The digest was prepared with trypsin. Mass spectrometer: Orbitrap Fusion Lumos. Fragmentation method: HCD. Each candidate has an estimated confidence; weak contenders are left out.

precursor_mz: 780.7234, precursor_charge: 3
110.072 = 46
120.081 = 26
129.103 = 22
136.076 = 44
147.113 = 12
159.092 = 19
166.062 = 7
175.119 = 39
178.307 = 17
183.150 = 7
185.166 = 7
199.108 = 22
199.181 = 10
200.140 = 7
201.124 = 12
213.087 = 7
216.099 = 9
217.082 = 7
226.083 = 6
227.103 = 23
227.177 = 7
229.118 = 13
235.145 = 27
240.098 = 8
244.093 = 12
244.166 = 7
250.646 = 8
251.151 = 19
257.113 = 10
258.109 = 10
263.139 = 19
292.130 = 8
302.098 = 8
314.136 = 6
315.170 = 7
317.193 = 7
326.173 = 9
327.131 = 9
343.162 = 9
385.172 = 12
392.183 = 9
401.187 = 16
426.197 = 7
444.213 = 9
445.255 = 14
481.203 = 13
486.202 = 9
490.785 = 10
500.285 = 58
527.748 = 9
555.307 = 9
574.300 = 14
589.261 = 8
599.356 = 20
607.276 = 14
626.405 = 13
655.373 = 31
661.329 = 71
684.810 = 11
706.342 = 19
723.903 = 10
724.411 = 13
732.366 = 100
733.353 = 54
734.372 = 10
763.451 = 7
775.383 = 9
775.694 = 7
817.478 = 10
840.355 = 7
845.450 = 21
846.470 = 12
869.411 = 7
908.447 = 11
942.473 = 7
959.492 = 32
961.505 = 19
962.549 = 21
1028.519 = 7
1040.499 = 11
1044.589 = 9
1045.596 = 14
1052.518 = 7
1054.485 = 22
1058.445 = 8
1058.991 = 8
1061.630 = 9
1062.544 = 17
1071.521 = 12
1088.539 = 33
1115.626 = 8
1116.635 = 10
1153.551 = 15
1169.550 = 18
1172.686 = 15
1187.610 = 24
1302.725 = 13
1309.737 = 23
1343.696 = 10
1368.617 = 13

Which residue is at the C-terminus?
Arginine, R.

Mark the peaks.
732.366 -> y7, 661.329 -> y6, 136.076 -> immonium Y, 175.119 -> y1, 1088.539 -> y10, 959.492 -> y9, 235.145 -> a2, 1187.610 -> y11, 1054.485 -> b9, 845.450 -> y8, 706.342 -> b6, 263.139 -> b2, 1153.551 -> b10, 445.255 -> y4, 607.276 -> b5, 574.300 -> y5, 1071.521 -> y10-NH3, 1343.696 -> y13, 343.162 -> int VEN, 444.213 -> int VESQ, 392.183 -> b3, 589.261 -> b5-H2O, 317.193 -> y3, 942.473 -> y9-NH3, 869.411 -> b7, 315.170 -> int SQV

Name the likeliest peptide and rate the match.
YVESQVYQGVVENLASEQAAR
Confidence: 0.99